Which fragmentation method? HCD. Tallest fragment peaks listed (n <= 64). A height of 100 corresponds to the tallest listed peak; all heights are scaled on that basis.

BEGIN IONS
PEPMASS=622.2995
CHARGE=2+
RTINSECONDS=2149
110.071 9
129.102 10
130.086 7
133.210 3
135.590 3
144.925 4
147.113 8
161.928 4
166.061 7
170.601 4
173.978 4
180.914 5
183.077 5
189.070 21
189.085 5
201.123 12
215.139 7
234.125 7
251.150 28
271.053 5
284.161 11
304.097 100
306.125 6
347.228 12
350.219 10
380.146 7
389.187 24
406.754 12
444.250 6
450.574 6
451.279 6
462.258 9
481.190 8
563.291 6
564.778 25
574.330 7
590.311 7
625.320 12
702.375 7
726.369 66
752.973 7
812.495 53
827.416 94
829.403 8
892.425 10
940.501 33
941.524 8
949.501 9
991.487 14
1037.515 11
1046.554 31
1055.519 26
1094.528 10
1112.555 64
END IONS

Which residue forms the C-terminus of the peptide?
Residue: lysine (K).

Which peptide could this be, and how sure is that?
MGDLTTYDTVK
Confidence in the match: very high
Could also be: nothing close

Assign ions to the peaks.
[(129.102, "y1-H2O"), (130.086, "y1-NH3"), (147.113, "y1"), (189.070, "b2"), (201.123, "TV internal"), (215.139, "LT internal"), (304.097, "b3"), (347.228, "y3"), (380.146, "TYD internal"), (444.250, "y4-H2O"), (462.258, "y4"), (625.320, "y5"), (726.369, "y6"), (827.416, "y7"), (940.501, "y8"), (1037.515, "y9-H2O"), (1055.519, "y9"), (1112.555, "y10")]

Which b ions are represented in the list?
b2 and b3.

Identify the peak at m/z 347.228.
m/z 347.228 is labelled y3, which refers to the last 3 residues (TVK), charge 1+.

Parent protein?
Mitochondrial uncoupling protein 4 (SLC25A27, O95847), residues 205 to 215.

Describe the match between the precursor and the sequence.
Expected m/z 622.2974; deviation +3.4 ppm.